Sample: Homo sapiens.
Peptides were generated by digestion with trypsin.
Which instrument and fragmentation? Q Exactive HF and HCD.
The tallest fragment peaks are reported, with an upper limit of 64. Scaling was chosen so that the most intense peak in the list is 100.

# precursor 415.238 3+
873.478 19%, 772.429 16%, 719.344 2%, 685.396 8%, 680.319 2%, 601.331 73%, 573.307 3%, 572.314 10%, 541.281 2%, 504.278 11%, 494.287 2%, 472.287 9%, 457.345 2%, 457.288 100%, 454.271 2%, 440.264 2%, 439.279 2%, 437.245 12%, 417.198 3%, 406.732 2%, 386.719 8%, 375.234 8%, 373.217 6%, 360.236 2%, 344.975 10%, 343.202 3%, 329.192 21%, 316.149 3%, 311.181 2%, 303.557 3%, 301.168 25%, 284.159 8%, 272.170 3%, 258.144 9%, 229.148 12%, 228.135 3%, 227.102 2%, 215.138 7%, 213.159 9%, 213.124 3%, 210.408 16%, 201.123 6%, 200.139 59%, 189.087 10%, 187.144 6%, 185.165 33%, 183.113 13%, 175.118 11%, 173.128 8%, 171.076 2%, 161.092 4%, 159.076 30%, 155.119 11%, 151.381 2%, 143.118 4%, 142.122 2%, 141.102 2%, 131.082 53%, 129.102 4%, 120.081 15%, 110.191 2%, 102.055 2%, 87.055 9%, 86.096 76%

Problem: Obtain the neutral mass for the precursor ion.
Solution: Take the m/z, subtract 1.00728, multiply what remains by 3, and you get 1242.692 Da.

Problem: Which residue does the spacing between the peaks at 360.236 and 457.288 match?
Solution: Delta = 97.052; match: proline (P) (residue mass 97.053).

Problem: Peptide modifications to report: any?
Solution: No.

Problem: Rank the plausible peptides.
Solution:
1. SAVITSLDPGRK (confidence 99%)

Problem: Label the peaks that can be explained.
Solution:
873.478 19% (y8+), 772.429 16% (y7+), 719.344 2% (?), 685.396 8% (y6+), 680.319 2% (?), 601.331 73% (?), 573.307 3% (?), 572.314 10% (y5+), 541.281 2% (?), 504.278 11% (?), 494.287 2% (?), 472.287 9% (?), 457.345 2% (?), 457.288 100% (y4+), 454.271 2% (b5-H2O+), 440.264 2% (y4-NH3+), 439.279 2% (y4-H2O+), 437.245 12% (y8++), 417.198 3% (int(TSLD)), 406.732 2% (?), 386.719 8% (y7++), 375.234 8% (?), 373.217 6% (?), 360.236 2% (y3+), 344.975 10% (?), 343.202 3% (y6++), 329.192 21% (?), 316.149 3% (int(SLD)), 311.181 2% (int(PGR)), 303.557 3% (?), 301.168 25% (?), 284.159 8% (?), 272.170 3% (?), 258.144 9% (b3+), 229.148 12% (y4++), 228.135 3% (?), 227.102 2% (?), 215.138 7% (int(IT)), 213.159 9% (int(VI)), 213.124 3% (?), 210.408 16% (?), 201.123 6% (int(SL)), 200.139 59% (?), 189.087 10% (int(TS)), 187.144 6% (int(IT-CO)), 185.165 33% (int(VI-CO)), 183.113 13% (int(SL-H2O)), 175.118 11% (?), 173.128 8% (int(SL-CO)), 171.076 2% (int(TS-H2O)), 161.092 4% (int(TS-CO)), 159.076 30% (b2+), 155.119 11% (?), 151.381 2% (?), 143.118 4% (?), 142.122 2% (?), 141.102 2% (?), 131.082 53% (a2+), 129.102 4% (y1-H2O+), 120.081 15% (?), 110.191 2% (?), 102.055 2% (?), 87.055 9% (?), 86.096 76% (Imm-L/I)

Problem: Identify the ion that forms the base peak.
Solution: The signal at m/z 457.288 is annotated y4+: the last 4 residues (PGRK), charge 1+.

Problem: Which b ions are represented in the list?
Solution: b2 and b3.

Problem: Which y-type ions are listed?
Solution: y3, y4, y5, y6, y7 and y8.